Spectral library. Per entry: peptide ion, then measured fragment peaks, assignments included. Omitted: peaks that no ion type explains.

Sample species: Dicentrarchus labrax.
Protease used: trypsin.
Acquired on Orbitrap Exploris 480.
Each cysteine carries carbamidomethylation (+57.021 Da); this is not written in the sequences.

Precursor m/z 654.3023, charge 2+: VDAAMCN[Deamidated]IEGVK
-----
[129.102,77] (y1-H2O+)
[130.086,27] (y1-NH3+)
[133.043,25] (immonium C(cam))
[147.113,42] (y1+)
[159.076,17] (internal DA-CO)
[187.071,14] (internal DA)
[187.107,28] (a2+)
[215.103,100] (b2+)
[258.109,23] (internal DAA)
[258.145,9] (a3+)
[286.140,62] (b3+)
[303.203,24] (y3+)
[357.178,15] (b4+)
[432.246,22] (y4+)
[820.386,75] (y7+)
[951.429,70] (y8+)
[1022.467,43] (y9+)
[1093.500,38] (y10+)
[1208.528,25] (y11+)
-----
Probability correct: 95%

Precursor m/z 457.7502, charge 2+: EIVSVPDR
-----
[159.113,11] (internal VS-CO)
[169.097,7] (internal VS-H2O)
[175.119,48] (y1+)
[187.107,9] (internal VS)
[197.129,23] (internal VP)
[215.139,96] (a2+)
[225.123,10] (b2-H2O+)
[243.134,31] (b2+)
[324.192,7] (b3-H2O+)
[370.171,15] (y3-NH3+)
[387.199,72] (y3+)
[411.226,6] (b4-H2O+)
[486.265,24] (y4+)
[573.299,100] (y5+)
[672.368,86] (y6+)
-----
Probability correct: 99%

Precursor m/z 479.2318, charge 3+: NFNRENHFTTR
-----
[120.081,70] (immonium F)
[175.119,48] (y1+)
[234.124,33] (a2+)
[331.174,30] (y5++)
[377.214,69] (y3+)
[473.556,47] (precursor-NH3+++)
[524.282,100] (y4+)
[587.790,55] (y9++)
[661.324,50] (y10++)
[775.350,50] (b6+)
-----
Probability correct: 99%